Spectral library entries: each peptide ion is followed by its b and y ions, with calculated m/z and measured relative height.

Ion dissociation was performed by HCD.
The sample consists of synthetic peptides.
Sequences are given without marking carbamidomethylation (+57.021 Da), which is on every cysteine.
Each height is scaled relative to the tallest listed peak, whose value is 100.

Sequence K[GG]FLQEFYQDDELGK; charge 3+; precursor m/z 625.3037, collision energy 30
(147.113,6%) [y1]  (204.134,35%) [y2]  (252.152,1%) [b3++]
(316.182,4%) [b4++]  (317.218,22%) [y3]  (380.703,9%) [b5++]
(390.214,17%) [b2]  (402.690,5%) [y7++]  (446.261,15%) [y4]
(454.237,5%) [b6++]  (484.222,17%) [y8++]  (503.298,26%) [b3]
(557.756,2%) [y9++]  (561.288,25%) [y5]  (631.356,31%) [b4]
(676.315,94%) [y6]  (760.399,96%) [b5]  (804.373,100%) [y7]
(907.467,72%) [b6]  (967.437,95%) [y8]  (1070.531,10%) [b7]
(1114.505,12%) [y9]  (1243.548,4%) [y10]

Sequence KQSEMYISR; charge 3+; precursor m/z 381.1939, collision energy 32
(175.119,77%) [y1]  (257.161,11%) [b2]  (262.151,78%) [y2]
(344.193,7%) [b3]  (375.235,100%) [y3]  (473.235,23%) [b4]
(538.298,57%) [y4]  (604.276,14%) [b5]  (669.339,3%) [y5]

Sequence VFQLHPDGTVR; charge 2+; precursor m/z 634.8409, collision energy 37
(175.119,23%) [y1]  (247.144,16%) [b2]  (322.672,4%) [y6++]
(375.203,34%) [b3]  (391.201,9%) [y7++]  (432.257,49%) [y4]
(585.307,6%) [y10++]  (625.346,5%) [b5]  (644.336,100%) [y6]
(781.395,38%) [y7]  (894.479,22%) [y8]  (1022.538,10%) [y9]

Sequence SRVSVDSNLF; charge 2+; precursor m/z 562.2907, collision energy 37
(166.086,23%) [y1]  (244.140,4%) [b2]  (279.170,6%) [y2]
(322.672,2%) [b6++]  (343.209,2%) [b3]  (430.241,7%) [b4]
(479.751,4%) [b9++]  (480.245,1%) [y4]  (529.309,16%) [b5]
(644.336,47%) [b6]  (731.368,19%) [b7]  (845.411,100%) [b8]
(958.495,5%) [b9]

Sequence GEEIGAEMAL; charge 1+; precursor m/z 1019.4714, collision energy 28
(187.071,54%) [b2]  (203.139,11%) [y2]  (316.114,99%) [b3]
(334.180,22%) [y3]  (429.198,23%) [b4]  (463.222,12%) [y4]
(486.219,13%) [b5]  (557.257,63%) [b6]  (591.281,8%) [y6]
(686.299,100%) [b7]  (704.365,28%) [y7]  (817.340,67%) [b8]
(888.377,27%) [b9]

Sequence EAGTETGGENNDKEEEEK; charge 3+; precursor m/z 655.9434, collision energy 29
(147.113,15%) [y1]  (201.087,11%) [b2]  (276.155,15%) [y2]
(405.198,6%) [y3]  (534.241,6%) [y4]  (632.270,10%) [y10++]
(660.781,20%) [y11++]  (663.283,6%) [y5]  (689.292,81%) [y12++]
(739.816,100%) [y13++]  (791.378,12%) [y6]  (804.337,40%) [y14++]
(854.861,9%) [y15++]  (883.372,40%) [y16++]  (906.405,9%) [y7]

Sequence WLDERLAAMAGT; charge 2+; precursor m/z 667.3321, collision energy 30
(120.066,41%) [y1]  (177.087,43%) [y2]  (248.124,12%) [y3]
(300.171,23%) [b2]  (379.165,9%) [y4]  (407.216,3%) [b6++]
(415.198,4%) [b3]  (442.735,11%) [b7++]  (450.202,5%) [y5]
(478.253,27%) [b8++]  (543.774,12%) [b9++]  (579.292,5%) [b10++]
(700.341,14%) [b5]  (790.424,6%) [y8]  (813.425,9%) [b6]
(884.462,38%) [b7]  (919.467,17%) [y9]  (955.500,99%) [b8]
(1034.494,85%) [y10]  (1086.540,100%) [b9]  (1147.578,21%) [y11]
(1157.577,63%) [b10]  (1214.599,21%) [b11]

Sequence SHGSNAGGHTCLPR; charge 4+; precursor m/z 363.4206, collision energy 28
(136.589,3%) [y2++]  (175.119,33%) [y1]  (225.098,43%) [b2]
(272.172,100%) [y2]  (282.120,11%) [b3]  (369.152,16%) [b4]
(385.256,10%) [y3]  (392.200,22%) [y6++]  (420.711,24%) [y7++]
(449.222,79%) [y8++]  (453.694,10%) [b10++]  (455.214,3%) [y13+++]
(483.195,34%) [b5]  (484.740,15%) [y9++]  (545.286,25%) [y4]
(646.334,59%) [y5]

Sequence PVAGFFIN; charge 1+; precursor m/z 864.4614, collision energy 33
(197.128,59%) [b2]  (246.145,33%) [y2]  (268.166,65%) [b3]
(325.187,83%) [b4]  (472.255,100%) [b5]  (619.324,88%) [b6]
(732.408,17%) [b7]

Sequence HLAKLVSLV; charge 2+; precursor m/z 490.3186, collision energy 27
(118.086,19%) [y1]  (231.170,23%) [y2]  (251.150,72%) [b2]
(318.202,10%) [y3]  (322.187,5%) [b3]  (331.721,13%) [b6++]
(375.237,18%) [b7++]  (417.271,4%) [y4]  (431.779,100%) [b8++]
(450.282,8%) [b4]  (563.366,17%) [b5]  (658.450,7%) [y6]
(662.435,45%) [b6]  (729.487,80%) [y7]  (749.467,25%) [b7]
(842.571,32%) [y8]  (862.551,15%) [b8]

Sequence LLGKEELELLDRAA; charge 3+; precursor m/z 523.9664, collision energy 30
(161.092,3%) [y2]  (227.175,23%) [b2]  (273.156,9%) [y5++]
(317.193,15%) [y3]  (329.698,7%) [y6++]  (392.234,4%) [b7++]
(432.220,70%) [y4]  (456.755,8%) [b8++]  (541.334,2%) [b5]
(545.304,100%) [y5]  (643.851,6%) [y11++]  (658.388,65%) [y6]
(670.377,22%) [b6]  (672.362,93%) [y12++]  (705.404,2%) [b12++]
(728.904,37%) [y13++]  (783.461,16%) [b7]  (787.431,32%) [y7]
(900.515,9%) [y8]  (912.504,37%) [b8]  (1025.588,8%) [b9]
(1029.557,9%) [y9]  (1158.600,13%) [y10]

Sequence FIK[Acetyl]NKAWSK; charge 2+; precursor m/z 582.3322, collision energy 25
(147.113,52%) [y1]  (234.145,32%) [y2]  (261.160,38%) [b2]
(420.224,9%) [y3]  (431.265,15%) [b3]  (452.256,67%) [y7++]
(491.261,11%) [y4]  (508.798,39%) [y8++]  (733.399,45%) [y6]
(744.440,14%) [b6]  (903.505,100%) [y7]  (930.520,12%) [b7]
(1017.552,17%) [b8]

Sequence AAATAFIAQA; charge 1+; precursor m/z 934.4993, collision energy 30
(143.081,3%) [b2]  (214.119,9%) [b3]  (218.114,16%) [y2]
(289.151,19%) [y3]  (315.166,40%) [b4]  (386.203,58%) [b5]
(402.235,5%) [y4]  (533.272,100%) [b6]  (549.303,5%) [y5]
(646.356,40%) [b7]  (717.393,14%) [b8]

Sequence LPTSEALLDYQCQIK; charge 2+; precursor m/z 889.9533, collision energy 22
(528.266,33%) [b5]  (548.286,17%) [y4]  (599.304,50%) [b6]
(676.345,17%) [y5]  (712.388,67%) [b7]  (825.472,33%) [b8]
(833.411,67%) [y14++]  (839.408,50%) [y6]  (940.499,33%) [b9]
(954.435,100%) [y7]  (1067.519,83%) [y8]  (1180.603,50%) [y9]
(1251.640,33%) [y10]